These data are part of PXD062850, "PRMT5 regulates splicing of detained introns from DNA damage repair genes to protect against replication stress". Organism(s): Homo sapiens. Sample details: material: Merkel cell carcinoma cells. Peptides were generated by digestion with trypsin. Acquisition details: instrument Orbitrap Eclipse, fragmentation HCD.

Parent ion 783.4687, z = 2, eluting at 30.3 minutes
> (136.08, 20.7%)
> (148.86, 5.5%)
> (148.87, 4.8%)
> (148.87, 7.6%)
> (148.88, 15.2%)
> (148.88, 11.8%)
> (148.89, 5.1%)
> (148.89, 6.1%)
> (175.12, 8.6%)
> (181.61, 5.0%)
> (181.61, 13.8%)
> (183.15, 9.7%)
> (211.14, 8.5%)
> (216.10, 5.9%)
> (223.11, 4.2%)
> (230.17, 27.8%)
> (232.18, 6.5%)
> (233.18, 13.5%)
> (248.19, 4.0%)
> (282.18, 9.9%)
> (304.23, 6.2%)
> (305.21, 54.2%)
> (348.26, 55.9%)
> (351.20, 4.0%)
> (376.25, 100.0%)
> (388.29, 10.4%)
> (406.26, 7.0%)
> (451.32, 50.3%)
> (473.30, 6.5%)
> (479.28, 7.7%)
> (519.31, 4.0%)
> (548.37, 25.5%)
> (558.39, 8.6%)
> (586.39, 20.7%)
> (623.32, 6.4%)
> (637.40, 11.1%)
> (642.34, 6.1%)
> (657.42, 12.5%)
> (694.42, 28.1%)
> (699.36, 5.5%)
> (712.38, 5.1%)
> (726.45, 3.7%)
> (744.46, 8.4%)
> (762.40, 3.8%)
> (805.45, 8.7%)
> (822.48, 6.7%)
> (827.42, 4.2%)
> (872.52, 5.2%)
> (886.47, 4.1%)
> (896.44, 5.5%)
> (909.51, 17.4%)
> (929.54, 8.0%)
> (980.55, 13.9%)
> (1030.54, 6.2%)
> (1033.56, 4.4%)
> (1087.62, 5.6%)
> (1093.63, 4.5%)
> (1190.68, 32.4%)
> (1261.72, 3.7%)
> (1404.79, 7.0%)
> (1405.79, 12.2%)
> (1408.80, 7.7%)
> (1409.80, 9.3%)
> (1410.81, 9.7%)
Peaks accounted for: y1 +K(+304.21) = 451.32, y2 +W = 637.40, y3 +G = 694.42, y4 +Q = 822.48, y5 +S = 909.51, y6 +A = 980.55, y7 +L = 1093.63, y8 +P = 1190.68, b1 +(+304.21)-A = 376.25, b2 +P = 473.30, b3 +L = 586.39, b4 +A = 657.42, b5 +S = 744.46, b6 +Q = 872.52, b7 +G = 929.54, y4-NH3 = 805.45, b5-H2O = 726.45, a1 = 348.26, a3 = 558.39, PL-CO internal = 183.15, PL internal = 211.14, SQ internal = 216.10, PLA internal = 282.18, tag ion = 305.21
Possible sequences: {"(+304.21)-APLASQGWK(+304.21)": "99%"}
Modified residues: a TMTpro tag on the N-terminus and a TMTpro tag on K9 | Chemical formula: C60[13C]14H118N14[15N]4O18 | Theoretical neutral mass: 1564.9223 Da | Precursor mass error: +0.4 ppm | Cleavages seen: 8 of 8 | From protein: Probable ATP-dependent RNA helicase DDX28 (DDX28, Q9NUL7) | Organism: Homo sapiens | Neutral mass: 1564.923 Da | Order not fixed by the main ion series: none